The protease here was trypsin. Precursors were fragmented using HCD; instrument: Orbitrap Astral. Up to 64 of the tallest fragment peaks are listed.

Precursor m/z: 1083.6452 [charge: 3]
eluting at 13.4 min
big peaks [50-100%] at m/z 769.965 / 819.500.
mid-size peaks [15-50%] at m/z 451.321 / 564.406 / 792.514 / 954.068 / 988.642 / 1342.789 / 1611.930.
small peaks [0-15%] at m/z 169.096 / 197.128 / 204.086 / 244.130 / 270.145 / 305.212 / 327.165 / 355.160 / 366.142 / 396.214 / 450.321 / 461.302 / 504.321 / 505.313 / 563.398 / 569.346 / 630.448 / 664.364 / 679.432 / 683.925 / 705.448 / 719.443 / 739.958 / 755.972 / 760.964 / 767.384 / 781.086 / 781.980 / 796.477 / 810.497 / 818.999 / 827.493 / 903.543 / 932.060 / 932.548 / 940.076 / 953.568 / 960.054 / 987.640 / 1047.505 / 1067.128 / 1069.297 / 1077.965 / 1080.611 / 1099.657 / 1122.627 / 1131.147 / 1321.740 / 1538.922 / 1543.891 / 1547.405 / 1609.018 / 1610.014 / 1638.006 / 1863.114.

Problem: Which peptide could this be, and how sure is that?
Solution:
1. [+304.2071]-GVAGALRPLVQATVPATPEQPVLDLK[+304.2071]	0.99

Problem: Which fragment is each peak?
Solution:
| m/z | ion |
|---|---|
| 451.321 | y1 +K[+304.2071] |
| 564.406 | y2 +L |
| 679.432 | y3 +D |
| 792.514 | y4 +L |
| 988.642 | y6 +PV |
| 1342.789 | y9 +PEQ |
| 1611.930 | y12 +PAT |
| 461.302 | b2 +[+304.2071]-GV |
| 683.925 | b11^2+ |
| 719.443 | b12^2+ +A |
| 1538.922 | b13 +T |
| 769.965 | b13^2+ |
| 1638.006 | b14 +V |
| 819.500 | b14^2+ |
| 903.543 | b16^2+ +PA |
| 954.068 | b17^2+ +T |
| 1067.128 | b19^2+ +PE |
| 1131.147 | b20^2+ +Q |
| 1099.657 | y7-NH3 |
| 505.313 | b8-NH3^2+ |
| 760.964 | b13-H2O^2+ |
| 810.497 | b14-H2O^2+ |
| 1122.627 | b20-NH3^2+ |
| 1610.014 | a14 |
| 1077.965 | precursor-NH3^3+ |
| 169.096 | internal PA |
| 197.128 | internal VP |
| 270.145 | internal PAT |
| 355.160 | internal PEQ |
| 664.364 | internal PEQPVL |
| 305.212 | cleaved tag |

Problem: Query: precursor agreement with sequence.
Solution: Theoretical m/z 1083.6457; mass error -0.5 ppm.

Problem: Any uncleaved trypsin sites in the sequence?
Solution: No missed cleavages.

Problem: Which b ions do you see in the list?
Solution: b2, b11, b12, b13, b14, b16, b17, b19 and b20.